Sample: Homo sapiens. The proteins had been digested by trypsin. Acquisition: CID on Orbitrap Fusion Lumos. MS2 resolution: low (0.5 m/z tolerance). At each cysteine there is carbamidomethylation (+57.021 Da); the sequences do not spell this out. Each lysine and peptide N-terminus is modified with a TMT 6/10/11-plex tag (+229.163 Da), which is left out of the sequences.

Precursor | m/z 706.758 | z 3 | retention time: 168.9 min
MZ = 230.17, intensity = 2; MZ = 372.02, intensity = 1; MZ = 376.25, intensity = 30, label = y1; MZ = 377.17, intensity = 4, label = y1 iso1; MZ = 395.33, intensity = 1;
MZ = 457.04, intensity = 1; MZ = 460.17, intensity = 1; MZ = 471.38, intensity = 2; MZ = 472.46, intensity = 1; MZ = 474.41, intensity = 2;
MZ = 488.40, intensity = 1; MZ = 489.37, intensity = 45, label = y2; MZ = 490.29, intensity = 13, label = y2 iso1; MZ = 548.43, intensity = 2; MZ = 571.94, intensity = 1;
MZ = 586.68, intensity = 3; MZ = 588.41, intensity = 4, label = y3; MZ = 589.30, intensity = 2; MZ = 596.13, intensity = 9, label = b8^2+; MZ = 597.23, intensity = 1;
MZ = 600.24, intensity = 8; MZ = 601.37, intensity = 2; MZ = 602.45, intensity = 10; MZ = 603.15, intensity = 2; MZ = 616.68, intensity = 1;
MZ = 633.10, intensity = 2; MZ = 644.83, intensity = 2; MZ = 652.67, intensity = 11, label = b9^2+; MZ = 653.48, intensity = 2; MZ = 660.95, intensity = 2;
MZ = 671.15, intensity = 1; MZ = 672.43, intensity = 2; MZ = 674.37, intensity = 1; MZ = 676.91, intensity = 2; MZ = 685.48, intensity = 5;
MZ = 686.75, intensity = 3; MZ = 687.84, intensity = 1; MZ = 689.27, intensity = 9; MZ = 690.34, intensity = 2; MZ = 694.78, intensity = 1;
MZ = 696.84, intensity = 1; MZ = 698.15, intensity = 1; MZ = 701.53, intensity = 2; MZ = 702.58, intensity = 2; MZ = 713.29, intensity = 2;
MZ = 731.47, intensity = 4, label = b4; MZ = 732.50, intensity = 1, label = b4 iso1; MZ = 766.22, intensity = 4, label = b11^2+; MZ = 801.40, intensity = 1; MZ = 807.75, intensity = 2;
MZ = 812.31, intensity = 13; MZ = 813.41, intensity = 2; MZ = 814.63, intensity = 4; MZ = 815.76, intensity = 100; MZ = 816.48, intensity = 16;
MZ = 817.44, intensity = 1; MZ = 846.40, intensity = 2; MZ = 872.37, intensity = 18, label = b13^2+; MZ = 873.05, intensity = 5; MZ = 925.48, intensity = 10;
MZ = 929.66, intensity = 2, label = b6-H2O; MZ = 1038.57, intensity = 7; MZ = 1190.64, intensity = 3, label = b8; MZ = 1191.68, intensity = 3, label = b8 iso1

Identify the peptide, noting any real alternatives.
IQLFDTQDLINVLK
How sure: 0.99

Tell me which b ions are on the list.
b4, b8, b9, b11 and b13.

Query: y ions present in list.
y1, y2 and y3.